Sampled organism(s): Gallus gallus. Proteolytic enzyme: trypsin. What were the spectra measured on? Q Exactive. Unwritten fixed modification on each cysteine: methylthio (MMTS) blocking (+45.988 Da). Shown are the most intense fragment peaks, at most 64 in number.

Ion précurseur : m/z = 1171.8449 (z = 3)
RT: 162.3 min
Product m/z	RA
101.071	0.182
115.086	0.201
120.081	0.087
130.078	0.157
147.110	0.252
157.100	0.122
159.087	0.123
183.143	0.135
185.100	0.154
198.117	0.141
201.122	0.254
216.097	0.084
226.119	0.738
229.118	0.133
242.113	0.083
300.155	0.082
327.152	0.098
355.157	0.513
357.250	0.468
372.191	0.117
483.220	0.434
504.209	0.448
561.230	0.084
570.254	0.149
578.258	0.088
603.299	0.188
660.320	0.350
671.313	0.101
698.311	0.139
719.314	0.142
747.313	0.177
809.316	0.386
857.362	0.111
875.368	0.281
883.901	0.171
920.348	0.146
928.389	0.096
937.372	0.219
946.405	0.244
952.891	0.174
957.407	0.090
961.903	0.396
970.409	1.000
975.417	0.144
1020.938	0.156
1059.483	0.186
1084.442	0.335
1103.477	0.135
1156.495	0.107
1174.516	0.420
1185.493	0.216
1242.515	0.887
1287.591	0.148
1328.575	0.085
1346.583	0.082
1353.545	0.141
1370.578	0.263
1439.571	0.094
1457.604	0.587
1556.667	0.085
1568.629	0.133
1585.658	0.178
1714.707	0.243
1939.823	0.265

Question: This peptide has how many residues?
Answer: Its length is 32 residues.

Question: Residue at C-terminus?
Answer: The residue is lysine (K).

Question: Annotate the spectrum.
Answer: 970.41 -> y17²⁺, 1242.52 -> y11, 226.12 -> internal-PQ, 1457.60 -> y13, 357.25 -> y3, 504.21 -> internal-PSGFD, 483.22 -> internal-PQEQ, 1174.52 -> b11, 961.90 -> y17-NH3²⁺, 809.32 -> y7, 660.32 -> y6, 1084.44 -> y9, 1939.82 -> y17, 1370.58 -> y12, 201.12 -> a2, 1714.71 -> y15, 937.37 -> y8, 1185.49 -> y10, 603.30 -> y5, 101.07 -> immonium Q, 1585.66 -> y14, 1020.94 -> y18²⁺, 570.25 -> internal-PQEQS, 1287.59 -> b12, 920.35 -> y8-NH3, 975.42 -> b9, 1353.55 -> y12-NH3, 698.31 -> internal-PQEQSQ, 1103.48 -> b10, 229.12 -> b2, 1568.63 -> y14-NH3, 1156.50 -> b11-H2O, 957.41 -> b9-H2O, 120.08 -> immonium F, 561.23 -> internal-PSGFDG, 216.10 -> internal-QS, 242.11 -> internal-PSG, 300.16 -> internal-AID

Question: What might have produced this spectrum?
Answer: DLPSGFDGWQAIDATPQEQSQGTFQCGPCPLK [confident]

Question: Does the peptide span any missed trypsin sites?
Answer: None.